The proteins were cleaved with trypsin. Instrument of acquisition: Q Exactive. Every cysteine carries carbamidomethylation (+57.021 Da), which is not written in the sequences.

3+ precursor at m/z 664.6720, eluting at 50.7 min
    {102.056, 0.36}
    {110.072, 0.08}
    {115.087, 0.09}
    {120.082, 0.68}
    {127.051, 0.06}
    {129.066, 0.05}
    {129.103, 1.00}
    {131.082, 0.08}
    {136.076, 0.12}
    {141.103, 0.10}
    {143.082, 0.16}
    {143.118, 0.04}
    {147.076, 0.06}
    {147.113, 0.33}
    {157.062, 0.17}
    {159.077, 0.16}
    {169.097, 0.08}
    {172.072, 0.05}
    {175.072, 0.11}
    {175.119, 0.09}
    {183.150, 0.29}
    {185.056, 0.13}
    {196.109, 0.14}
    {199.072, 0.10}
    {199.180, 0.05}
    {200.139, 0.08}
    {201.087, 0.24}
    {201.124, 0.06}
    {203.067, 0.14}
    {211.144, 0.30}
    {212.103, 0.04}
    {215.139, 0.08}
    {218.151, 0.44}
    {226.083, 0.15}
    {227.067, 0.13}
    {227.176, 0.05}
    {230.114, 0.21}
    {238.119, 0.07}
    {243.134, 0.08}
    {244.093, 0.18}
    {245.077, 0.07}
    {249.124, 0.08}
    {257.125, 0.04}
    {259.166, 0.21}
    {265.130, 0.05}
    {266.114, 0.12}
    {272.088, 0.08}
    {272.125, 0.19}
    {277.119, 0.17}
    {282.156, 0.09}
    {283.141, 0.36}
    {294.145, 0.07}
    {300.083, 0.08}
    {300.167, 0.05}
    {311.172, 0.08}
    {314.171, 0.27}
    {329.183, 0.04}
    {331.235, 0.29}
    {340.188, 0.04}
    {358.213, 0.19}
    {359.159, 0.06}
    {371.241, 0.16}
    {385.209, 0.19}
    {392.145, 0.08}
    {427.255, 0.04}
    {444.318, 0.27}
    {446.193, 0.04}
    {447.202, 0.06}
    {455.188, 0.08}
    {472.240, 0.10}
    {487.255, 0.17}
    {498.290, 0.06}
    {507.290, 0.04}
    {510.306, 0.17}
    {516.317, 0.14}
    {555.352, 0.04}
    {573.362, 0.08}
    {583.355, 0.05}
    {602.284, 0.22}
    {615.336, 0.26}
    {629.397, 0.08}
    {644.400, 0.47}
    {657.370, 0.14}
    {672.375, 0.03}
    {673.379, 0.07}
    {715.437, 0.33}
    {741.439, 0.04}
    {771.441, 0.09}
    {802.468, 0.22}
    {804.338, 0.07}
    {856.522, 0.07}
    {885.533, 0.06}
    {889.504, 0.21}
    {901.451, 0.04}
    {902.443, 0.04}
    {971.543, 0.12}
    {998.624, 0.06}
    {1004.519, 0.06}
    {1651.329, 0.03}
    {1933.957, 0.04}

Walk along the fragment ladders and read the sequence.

Given a precursor m/z of 664.6720 and a charge of 3+, the neutral mass equals 1990.994 Da.

Series: y; read from: C-terminus; start: water plus a proton (19.018):
y1 147.113: +128.095 = K
y2 218.151: +71.038 = A
y3 331.235: +113.084 = L/I
y4 444.318: +113.083 = L/I
y5 573.362: +129.044 = E
y6 644.400: +71.038 = A
y7 715.437: +71.037 = A
y8 802.468: +87.031 = S
y9 889.504: +87.036 = S
y10 1004.519: +115.015 = D
What remains between the final y ion and the whole peptide (MH+)? 987.48 = a gap that this step does not resolve

For the b series, read from the N-terminus and start from a proton (1.007):
b2 172.072: +171.065 = maybe G + N; order not shown
b3 300.167: +128.095 = K
b5 510.306: +210.139 = maybe L/I + P; order not shown
b6 657.370: +147.064 = F
b8 901.451: +244.081 = maybe D + E, or M(+15.99) + P; order not shown

Joining the ladders at b 901.451 and y 1004.519: 87.04 = S

Combined: (171.065 Da)K(210.139 Da)F(244.081 Da)SDSSAAELLAK. These steps give only the mass of each gap. I and L are not distinguished.

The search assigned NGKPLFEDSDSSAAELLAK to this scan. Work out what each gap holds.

171.065 Da is NG, whose residues add up to 171.064.
210.139 Da is PL, whose residues add up to 210.137.
244.081 Da is ED, whose residues add up to 244.070.
The whole peptide comes to 1990.985 Da, against 1990.994 measured.

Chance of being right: 0.99
Peak labels: 129.103 = y1-H2O | 120.082 = immonium F | 644.400 = y6 | 218.151 = y2 | 102.056 = immonium E | 283.141 = b3-NH3 | 147.113 = y1 | 715.437 = y7 | 331.235 = y3 | 444.318 = y4 | 314.171 = AEL internal | 802.468 = y8 | 602.284 = PLFED internal | 889.504 = y9 | 230.114 = SAA internal | 272.125 = AAE internal | 358.213 = PLF internal | 385.209 = AAEL internal | 487.255 = PLFE internal | 510.306 = b5 | 657.370 = b6 | 282.156 = b3-H2O | 392.145 = FED internal | 200.139 = y2-H2O | 573.362 = y5 | 1004.519 = y10 | 201.124 = y2-NH3 | 359.159 = SAAE internal | 172.072 = b2 | 300.167 = b3 | 427.255 = AELL internal | 212.103 = SAA-H2O internal | 555.352 = y5-H2O | 901.451 = b8